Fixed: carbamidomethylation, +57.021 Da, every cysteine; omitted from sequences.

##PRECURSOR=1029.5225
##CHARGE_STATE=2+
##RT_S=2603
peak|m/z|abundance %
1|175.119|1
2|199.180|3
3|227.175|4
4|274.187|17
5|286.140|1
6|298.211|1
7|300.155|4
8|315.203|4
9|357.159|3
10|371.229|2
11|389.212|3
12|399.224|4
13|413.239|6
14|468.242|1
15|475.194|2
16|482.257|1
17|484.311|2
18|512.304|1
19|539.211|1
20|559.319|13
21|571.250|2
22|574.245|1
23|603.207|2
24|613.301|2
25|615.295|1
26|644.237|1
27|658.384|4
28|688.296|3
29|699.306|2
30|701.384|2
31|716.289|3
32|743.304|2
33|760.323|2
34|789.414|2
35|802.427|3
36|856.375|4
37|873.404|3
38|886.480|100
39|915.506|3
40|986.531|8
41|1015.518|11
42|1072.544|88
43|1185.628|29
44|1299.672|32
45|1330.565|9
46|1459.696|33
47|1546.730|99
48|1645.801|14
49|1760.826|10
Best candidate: ILADVSCNLGEPMVGIDVR
Match confidence: 0.99
Chemical formula: C87H148N24O29S2
Precursor error: +0.9 ppm
Matched intensity: 89%
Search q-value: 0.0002
Protein: pyridoxal 5'-phosphate synthase (glutamine hydrolyzing) (PPAR00522_LOCUS1067, A0A7S0UN04)
Fragment ions:
175.119: y1
199.180: a2
227.175: b2
274.187: y2
286.140: ADV internal
298.211: b3
300.155: LAD internal
389.212: y3
399.224: LADV internal
413.239: b4
475.194: SCNL internal
484.311: a5
512.304: b5
559.319: y5
613.301: PMVGID internal
658.384: y6
873.404: b8
886.480: y8
1015.518: y9
1072.544: y10
1185.628: y11
1299.672: y12
1459.696: y13
1546.730: y14
1645.801: y15
1760.826: y16

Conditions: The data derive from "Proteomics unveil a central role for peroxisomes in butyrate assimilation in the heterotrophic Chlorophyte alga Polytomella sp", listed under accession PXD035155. Source organism: Polytomella sp. SAG 198.80. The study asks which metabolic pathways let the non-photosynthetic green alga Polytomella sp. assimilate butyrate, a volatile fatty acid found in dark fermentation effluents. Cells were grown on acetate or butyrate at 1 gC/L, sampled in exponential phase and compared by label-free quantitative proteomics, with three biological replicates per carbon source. Recorded for this sample: strain: SAG 198.80; material: cells; medium: HBP medium with butyrate (1 gC/L); time: exponential growth phase. The protein sample was treated with trypsin for digestion. Note that the instrument was Q Exactive HF.